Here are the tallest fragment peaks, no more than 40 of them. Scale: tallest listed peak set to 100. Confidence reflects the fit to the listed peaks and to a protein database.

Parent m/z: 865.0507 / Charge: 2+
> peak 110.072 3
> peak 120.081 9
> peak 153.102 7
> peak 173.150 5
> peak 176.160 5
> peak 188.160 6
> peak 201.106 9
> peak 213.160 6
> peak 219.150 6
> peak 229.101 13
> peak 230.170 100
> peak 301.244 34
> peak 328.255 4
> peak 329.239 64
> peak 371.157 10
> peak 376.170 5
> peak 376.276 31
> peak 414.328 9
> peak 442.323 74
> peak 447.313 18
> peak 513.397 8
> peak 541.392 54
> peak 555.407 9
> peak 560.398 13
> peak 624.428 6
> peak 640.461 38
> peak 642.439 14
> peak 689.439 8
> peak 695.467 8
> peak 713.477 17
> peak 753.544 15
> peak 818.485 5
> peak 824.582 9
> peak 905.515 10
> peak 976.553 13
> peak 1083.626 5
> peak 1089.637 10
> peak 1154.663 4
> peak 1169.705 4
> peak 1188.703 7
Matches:
* (tmt)-VLVVLASEELAK(tmt)	0.99
Mods: a TMT 6/10/11-plex tag on the N-terminus and a TMT 6/10/11-plex tag on K12
Formula: C74[13C]8H143N15[15N]2O22
Monoisotopic mass: 1728.0803 Da
Backbone bonds with an ion: 11 of 11
Neutral mass: 1728.087 Da
Order not shown by the fragments: none
Matched peaks:
internal LV 213.160
intact tag 230.170
a1 301.244
b1 329.239
y1 376.276
a2 414.328
b2 442.323
y2 447.313
a3 513.397
b3 541.392
y3 560.398
b4 640.461
y4 689.439
b5 753.544
y5 818.485
b6 824.582
y6 905.515
y7 976.553
y8 1089.637
b9 1169.705
y9 1188.703

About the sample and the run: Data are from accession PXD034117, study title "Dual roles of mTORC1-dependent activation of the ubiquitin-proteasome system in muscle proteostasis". Species: Mus musculus. Recorded for this sample: material: skeletal muscle. The protease here was trypsin. Spectra from Q Exactive HF.